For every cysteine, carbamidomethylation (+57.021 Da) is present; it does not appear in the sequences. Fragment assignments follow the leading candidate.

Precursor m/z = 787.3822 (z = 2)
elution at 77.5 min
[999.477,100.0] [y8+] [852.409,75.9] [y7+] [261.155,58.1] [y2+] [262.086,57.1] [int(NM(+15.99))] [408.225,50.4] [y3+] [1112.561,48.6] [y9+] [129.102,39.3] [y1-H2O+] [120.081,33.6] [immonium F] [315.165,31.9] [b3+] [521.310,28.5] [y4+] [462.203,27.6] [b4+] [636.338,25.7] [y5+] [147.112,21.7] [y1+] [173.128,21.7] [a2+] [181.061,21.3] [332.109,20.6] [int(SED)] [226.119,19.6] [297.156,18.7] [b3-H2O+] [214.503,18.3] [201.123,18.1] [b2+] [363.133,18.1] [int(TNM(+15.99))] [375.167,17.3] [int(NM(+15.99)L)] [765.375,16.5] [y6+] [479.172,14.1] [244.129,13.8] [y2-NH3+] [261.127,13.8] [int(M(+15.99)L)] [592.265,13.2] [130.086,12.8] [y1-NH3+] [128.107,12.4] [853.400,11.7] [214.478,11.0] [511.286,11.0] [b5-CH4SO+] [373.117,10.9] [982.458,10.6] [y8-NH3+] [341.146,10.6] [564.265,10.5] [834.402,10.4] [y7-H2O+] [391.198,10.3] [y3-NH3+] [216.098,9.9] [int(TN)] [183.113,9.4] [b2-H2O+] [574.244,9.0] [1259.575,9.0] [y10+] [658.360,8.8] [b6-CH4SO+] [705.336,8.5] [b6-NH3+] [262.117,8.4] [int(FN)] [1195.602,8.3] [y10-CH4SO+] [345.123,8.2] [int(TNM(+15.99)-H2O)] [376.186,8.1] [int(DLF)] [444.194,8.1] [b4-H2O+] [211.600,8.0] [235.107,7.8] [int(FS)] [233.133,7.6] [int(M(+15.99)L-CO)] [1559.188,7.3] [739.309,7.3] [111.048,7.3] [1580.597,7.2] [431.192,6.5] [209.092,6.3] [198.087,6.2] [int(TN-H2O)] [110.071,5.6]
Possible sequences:
1. VTNM(+15.99)LFSEDLFNK (almost certain)
Modifications: oxidation on M4
Formula: C70H108N16O23S
Calculated mass: 1572.7494 Da
Precursor error: +0.3 ppm
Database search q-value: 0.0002
Source protein: Interphotoreceptor matrix proteoglycan 2 (Impg2, Q80XH2)
Position in protein: 910-922
Precursor neutral mass: 1572.750 Da
Order not fixed by the main ion series: V1-T2

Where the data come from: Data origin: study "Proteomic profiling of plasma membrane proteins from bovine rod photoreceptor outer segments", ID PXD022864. Species listed for the study: Bos taurus and Mus musculus. The sample: material: retina serial section; section number: 1. Enzyme used for proteolysis: trypsin. Fragment spectra were generated by HCD and measured on Q Exactive HF.